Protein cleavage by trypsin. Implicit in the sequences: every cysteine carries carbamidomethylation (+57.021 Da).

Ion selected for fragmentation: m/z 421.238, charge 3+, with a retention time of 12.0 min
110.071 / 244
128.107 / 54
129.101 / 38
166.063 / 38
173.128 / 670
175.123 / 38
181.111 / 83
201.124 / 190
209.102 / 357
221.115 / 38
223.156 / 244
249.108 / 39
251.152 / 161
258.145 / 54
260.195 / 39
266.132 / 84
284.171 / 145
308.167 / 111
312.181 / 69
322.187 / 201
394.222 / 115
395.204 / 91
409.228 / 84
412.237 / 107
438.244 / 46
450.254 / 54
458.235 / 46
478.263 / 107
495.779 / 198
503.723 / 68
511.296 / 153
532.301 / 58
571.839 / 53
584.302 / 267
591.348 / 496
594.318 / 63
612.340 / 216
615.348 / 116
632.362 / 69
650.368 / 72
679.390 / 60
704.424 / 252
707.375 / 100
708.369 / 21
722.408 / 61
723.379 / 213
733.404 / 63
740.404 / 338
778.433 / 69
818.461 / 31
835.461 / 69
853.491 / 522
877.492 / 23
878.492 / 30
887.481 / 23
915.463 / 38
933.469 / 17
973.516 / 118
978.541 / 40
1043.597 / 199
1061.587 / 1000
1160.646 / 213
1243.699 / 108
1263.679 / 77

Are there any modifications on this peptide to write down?
No, nothing to report.

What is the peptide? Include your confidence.
TVAHIQTVQHK - high

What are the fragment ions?
imm(H) = 110.071 | y1-H2O+ = 129.101 | a2+ = 173.128 | internal AH-CO = 181.111 | b2+ = 201.124 | internal AH = 209.102 | internal HI-CO = 223.156 | internal HI = 251.152 | y2+ = 284.171 | internal VAH = 308.167 | internal AHI = 322.187 | y3-H2O+ = 394.222 | y3-NH3+ = 395.204 | b4+ = 409.228 | y3+ = 412.237 | y8++ = 495.779 | y4+ = 511.296 | y10-H2O++ = 571.839 | y5+ = 612.340 | b6-H2O+ = 632.362 | b6+ = 650.368 | y6-H2O+ = 722.408 | y6-NH3+ = 723.379 | b7-H2O+ = 733.404 | y6+ = 740.404 | y7-H2O+ = 835.461 | y7+ = 853.491 | y8-NH3+ = 973.516 | b9+ = 978.541 | y9-H2O+ = 1043.597 | y9+ = 1061.587 | y10+ = 1160.646

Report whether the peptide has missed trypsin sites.
The peptide contains none.

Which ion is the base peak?
The peak at m/z 1061.587 is y9+: the last 9 residues (AHIQTVQHK), charge 1+.